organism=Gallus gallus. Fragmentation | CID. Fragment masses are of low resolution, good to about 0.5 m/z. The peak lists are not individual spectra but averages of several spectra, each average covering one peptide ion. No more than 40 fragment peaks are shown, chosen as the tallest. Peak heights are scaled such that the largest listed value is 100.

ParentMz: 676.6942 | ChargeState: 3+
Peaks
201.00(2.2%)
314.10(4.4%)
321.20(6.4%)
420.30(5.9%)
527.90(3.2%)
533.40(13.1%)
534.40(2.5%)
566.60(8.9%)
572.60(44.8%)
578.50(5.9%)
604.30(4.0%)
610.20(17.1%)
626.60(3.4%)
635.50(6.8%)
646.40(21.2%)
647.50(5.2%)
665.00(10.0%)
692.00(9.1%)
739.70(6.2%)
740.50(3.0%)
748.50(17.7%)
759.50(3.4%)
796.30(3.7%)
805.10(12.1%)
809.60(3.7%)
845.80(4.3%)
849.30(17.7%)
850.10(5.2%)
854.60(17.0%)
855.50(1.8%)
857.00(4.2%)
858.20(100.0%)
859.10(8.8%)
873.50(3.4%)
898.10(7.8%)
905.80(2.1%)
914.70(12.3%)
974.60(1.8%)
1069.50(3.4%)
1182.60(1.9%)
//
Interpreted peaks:
| m/z | ion |
|---|---|
| 858.20 | y15^2 |
| 572.60 | y15^3 |
| 646.40 | y6 |
| 748.50 | b13^2 |
| 849.30 | y15-18^2 or y15-17^2 |
| 610.20 | y16^3 |
| 854.60 | b15^2 |
| 533.40 | y5 |
| 914.70 | y16^2 |
| 805.10 | b14^2 |
| 692.00 | b12^2 |
| 898.10 | b16^2 |
| 635.50 | b11^2 |
| 321.20 | y3 |
| 420.30 | y4 |
| 578.50 | b10^2 |
| 647.50 | y6+i |
| 314.10 | b3 |
| 809.60 | y14^2 |
| 759.50 | y7 |
| 873.50 | y8 |
| 527.90 | b9^2 |
| 534.40 | y5+i |
| 201.00 | b2 |
| 974.60 | y9 |
Peptide candidates: {"AEIPPC[Carbamidomethyl]KEETNLIIVSSK": 0.99}
Modified residues: carbamidomethylation on C6; Chemical formula: C88H150N22O30S; Calculated mass: 2027.0609 Da; Share of listed intensity explained: 83%; Bond coverage: 11 of 17; Residues whose order the peaks leave open: A1-E2, P5-E9, S17-K18